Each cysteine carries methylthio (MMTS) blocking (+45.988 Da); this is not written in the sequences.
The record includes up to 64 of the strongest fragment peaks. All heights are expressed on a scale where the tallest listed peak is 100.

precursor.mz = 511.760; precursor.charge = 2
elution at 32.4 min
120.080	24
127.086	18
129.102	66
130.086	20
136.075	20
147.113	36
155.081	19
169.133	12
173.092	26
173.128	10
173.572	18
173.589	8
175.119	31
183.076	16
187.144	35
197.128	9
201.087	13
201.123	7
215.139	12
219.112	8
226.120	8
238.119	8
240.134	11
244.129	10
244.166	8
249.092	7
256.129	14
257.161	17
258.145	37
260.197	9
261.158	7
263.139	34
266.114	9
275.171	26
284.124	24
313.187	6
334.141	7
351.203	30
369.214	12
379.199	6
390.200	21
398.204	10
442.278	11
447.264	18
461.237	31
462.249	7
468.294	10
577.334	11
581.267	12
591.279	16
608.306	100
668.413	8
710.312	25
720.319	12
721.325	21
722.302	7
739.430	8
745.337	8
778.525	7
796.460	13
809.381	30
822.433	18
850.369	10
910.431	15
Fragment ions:
* 147.11 = y1 +K
* 275.17 = y2 +Q
* 390.20 = y3 +D
* 461.24 = y4 +A
* 608.31 = y5 +F
* 822.43 = y7 +TI
* 201.09 = b2 +EA
* 129.10 = y1-18
* 130.09 = y1-17
* 257.16 = y2-18
* 258.15 = y2-17
* 591.28 = y5-17
* 183.08 = b2-18
* 284.12 = b3-18
* 173.09 = a2
* 334.14 = internal FAD
* 120.08 = immonium F
Best hit: EATIFADQK [confident]
Modifications: none; Formula: C45H71N11O16; Backbone bonds with an ion: 6 of 8; Source protein: Exocrine gland-secreted peptide 1 (Esp1, Q3LHH8); Species: Mus musculus; Precursor neutral mass: 1021.505 Da; Order not shown by the fragments: E1-A2, T3-I4

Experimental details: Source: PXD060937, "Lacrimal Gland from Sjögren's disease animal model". Organism of origin: Mus musculus. Conditions of this sample: material: lacrimal gland; strain: BALB/c; health: healthy control; time: 38 weeks of age; extract: urea lysate, S-Trap tryptic digest. Protein digestion was performed with trypsin. Precursors were fragmented using HCD; instrument: Orbitrap Fusion ETD.